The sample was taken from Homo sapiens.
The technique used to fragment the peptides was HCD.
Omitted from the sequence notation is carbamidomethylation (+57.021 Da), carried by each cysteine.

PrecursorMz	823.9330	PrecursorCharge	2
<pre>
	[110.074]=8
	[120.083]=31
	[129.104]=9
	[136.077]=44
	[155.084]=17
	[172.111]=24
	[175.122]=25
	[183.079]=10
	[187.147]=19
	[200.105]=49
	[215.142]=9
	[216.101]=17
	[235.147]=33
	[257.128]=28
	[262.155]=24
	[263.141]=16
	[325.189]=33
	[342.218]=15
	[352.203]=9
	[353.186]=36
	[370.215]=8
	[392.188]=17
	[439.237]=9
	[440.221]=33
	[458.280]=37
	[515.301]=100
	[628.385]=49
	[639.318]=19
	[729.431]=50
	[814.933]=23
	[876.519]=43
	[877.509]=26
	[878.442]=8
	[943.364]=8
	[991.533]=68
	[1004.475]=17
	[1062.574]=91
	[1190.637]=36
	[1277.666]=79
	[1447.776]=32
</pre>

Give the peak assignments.
- 175.122: y1
- 262.155: y2
- 458.280: y4
- 515.301: y5
- 628.385: y6
- 729.431: y7
- 991.533: y9
- 1062.574: y10
- 1190.637: y11
- 1277.666: y12
- 1447.776: y14
- 200.105: b2
- 257.128: b3
- 370.215: b4
- 183.079: b2-NH3
- 352.203: b4-H2O
- 353.186: b4-NH3
- 439.237: b5-H2O
- 440.221: b5-NH3
- 639.318: b7-NH3
- 172.111: a2
- 342.218: a4
- 814.933: prec-H2O^2
- 155.084: GP internal
- 187.147: TL-CO internal
- 215.142: TL internal
- 216.101: SQ internal
- 120.083: imm F

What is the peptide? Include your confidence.
QAGLSQAN(deam)FTLGPVSR, 99%

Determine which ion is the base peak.
The peak at m/z 515.301 is the ion y5, which here means the last 5 residues (GPVSR), charge 1+.

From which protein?
Leukocyte immunoglobulin-like receptor subfamily A member 1 (LILRA1, O75019), residues 274 to 289; number of other genes with the same peptide: 4.

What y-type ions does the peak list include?
y1, y2, y4, y5, y6, y7, y9, y10, y11, y12 and y14.